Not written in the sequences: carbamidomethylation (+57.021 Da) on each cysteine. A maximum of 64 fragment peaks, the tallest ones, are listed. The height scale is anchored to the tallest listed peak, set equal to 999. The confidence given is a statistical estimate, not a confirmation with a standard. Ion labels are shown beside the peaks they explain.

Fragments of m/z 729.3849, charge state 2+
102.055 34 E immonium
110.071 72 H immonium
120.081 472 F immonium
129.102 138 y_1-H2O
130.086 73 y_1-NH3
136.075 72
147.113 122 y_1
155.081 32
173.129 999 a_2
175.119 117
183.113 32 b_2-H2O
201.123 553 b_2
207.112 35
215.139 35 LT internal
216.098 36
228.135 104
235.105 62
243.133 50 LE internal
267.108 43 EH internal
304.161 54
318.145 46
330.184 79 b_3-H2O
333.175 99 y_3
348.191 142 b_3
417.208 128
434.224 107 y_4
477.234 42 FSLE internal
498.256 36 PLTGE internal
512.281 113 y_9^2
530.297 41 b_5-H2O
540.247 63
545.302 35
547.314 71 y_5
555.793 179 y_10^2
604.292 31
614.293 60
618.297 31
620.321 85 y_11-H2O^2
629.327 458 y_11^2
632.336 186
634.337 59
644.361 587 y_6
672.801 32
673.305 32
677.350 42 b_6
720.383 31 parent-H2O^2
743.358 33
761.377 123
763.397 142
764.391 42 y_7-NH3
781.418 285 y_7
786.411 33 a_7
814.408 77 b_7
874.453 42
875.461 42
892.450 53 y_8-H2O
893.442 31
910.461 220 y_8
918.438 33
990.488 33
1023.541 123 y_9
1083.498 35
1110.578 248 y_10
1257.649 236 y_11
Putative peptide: SIFSLEHPLTGEK 99%
Modified residues: none; Molecular formula: C66H104N16O21; Theoretical neutral mass: 1456.7562 Da; Precursor mass error: -0.6 ppm; Intensity explained: 78%; Backbone bonds with an ion: 10 of 12; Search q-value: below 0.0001; Organism: Nematostella vectensis; Observed mass: 1456.755 Da; Residues the ladder does not order: S1-I2, G11-E12

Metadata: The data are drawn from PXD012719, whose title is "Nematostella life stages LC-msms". In terms of species, the sample is from Nematostella vectensis. The protease used was trypsin. The spectra come from Q Exactive, and fragmentation was by HCD.